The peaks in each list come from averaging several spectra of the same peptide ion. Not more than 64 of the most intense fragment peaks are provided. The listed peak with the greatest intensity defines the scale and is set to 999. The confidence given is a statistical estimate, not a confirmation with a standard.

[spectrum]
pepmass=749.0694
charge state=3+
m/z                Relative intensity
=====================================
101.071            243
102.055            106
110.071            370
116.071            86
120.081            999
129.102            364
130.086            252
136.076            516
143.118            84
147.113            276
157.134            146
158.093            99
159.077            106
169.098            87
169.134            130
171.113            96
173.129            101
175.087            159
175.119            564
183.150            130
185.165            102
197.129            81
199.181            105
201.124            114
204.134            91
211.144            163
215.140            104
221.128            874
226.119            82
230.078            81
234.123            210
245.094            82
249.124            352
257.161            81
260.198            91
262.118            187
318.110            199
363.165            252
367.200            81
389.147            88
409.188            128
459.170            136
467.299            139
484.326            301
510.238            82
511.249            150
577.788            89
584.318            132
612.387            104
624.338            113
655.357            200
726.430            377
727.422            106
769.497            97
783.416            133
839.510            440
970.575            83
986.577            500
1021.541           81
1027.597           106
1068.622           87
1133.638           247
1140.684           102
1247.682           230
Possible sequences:
* RQGELAQANN(deam)ALQLLLGSYGK: 0.45
* RQGELAQAN(deam)NALQLLLGSYGK: 0.40
The fragments leave the site open.
Protein's organism: Escherichia coli
Interpreted peaks, assuming the first: 101.07 = imm(Q), 102.06 = imm(E), 129.10 = y1-H2O, 130.09 = y1-NH3, 136.08 = imm(Y), 147.11 = y1, 204.13 = y2, 367.20 = y3, 511.25 = y5, 577.79 = b11^2, 584.32 = b5, 624.34 = y6, 655.36 = b6, 783.42 = b7, 1021.54 = b19^2

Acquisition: Sample species: Escherichia coli. Fragmented by HCD.